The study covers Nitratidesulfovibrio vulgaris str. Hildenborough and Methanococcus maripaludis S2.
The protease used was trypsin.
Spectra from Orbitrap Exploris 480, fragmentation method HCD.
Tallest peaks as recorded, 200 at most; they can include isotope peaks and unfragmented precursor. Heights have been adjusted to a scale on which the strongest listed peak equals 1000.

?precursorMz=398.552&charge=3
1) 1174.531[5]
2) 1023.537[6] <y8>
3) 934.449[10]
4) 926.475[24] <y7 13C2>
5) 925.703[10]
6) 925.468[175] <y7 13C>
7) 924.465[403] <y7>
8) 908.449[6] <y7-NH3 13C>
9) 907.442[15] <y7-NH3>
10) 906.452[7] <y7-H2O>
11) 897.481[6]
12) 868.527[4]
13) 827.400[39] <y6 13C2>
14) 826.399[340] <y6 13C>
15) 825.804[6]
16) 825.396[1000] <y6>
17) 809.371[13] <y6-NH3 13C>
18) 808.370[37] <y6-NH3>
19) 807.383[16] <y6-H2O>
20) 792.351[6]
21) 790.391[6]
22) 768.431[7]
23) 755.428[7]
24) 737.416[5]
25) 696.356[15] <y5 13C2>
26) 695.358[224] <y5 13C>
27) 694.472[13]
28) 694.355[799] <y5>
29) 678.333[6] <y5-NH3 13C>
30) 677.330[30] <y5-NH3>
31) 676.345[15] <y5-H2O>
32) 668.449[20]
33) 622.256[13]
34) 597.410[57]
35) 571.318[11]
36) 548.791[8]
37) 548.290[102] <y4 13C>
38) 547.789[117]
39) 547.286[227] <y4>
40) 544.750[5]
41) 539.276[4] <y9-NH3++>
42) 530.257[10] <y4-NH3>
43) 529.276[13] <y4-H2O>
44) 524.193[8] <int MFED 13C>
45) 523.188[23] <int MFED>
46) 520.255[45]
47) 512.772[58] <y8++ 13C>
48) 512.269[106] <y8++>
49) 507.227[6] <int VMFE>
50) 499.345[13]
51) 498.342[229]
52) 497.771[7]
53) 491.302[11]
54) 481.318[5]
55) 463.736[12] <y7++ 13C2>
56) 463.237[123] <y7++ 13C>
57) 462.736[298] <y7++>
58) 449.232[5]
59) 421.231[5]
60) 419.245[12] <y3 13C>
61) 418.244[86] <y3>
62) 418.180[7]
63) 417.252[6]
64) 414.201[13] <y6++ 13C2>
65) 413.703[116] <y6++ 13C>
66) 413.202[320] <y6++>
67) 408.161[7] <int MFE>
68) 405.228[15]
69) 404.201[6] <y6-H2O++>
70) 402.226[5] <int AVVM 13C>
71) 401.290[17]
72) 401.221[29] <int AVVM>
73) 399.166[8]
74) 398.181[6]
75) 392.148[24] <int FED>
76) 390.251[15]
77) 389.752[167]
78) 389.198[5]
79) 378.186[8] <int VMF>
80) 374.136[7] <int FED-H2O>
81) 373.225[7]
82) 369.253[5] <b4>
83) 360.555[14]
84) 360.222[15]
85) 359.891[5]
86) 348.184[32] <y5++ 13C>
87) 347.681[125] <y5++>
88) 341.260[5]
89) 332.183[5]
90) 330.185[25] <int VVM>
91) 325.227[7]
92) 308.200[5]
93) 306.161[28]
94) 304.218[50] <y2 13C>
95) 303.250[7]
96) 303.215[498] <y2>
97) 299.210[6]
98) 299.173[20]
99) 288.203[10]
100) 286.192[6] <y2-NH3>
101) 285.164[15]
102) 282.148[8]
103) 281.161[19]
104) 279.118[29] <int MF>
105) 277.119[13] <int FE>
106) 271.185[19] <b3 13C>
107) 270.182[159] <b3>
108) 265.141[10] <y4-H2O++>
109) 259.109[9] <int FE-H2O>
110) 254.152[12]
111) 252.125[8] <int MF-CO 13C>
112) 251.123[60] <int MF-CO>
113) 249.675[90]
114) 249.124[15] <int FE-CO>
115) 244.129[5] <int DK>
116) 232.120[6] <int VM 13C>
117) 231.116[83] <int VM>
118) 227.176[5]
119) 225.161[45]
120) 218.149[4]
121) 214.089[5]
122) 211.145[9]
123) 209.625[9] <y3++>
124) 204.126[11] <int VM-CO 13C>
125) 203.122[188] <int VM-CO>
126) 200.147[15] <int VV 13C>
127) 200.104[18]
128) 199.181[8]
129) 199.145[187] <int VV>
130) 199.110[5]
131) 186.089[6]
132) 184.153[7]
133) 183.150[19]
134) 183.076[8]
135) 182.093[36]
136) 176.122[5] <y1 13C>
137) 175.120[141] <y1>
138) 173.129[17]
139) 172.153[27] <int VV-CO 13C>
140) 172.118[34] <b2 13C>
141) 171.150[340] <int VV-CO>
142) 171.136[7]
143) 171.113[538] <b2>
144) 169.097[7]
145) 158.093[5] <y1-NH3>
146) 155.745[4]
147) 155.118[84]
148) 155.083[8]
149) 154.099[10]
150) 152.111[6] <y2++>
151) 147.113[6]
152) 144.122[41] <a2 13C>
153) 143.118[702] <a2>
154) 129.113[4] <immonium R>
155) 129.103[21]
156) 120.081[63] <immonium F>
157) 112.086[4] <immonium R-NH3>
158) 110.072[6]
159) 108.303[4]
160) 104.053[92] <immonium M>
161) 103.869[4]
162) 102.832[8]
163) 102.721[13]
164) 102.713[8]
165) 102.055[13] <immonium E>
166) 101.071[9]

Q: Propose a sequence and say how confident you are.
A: VAVVMFEDKR (0.99)
Apparently also in the isolation window: QAVPLLR/2 at m/z 398.76, with b2 = 200.10 | y2 = 288.20 | b3 = 299.17 | y3 = 401.29 | y4 = 498.34 | y5 = 597.41 | y6 = 668.45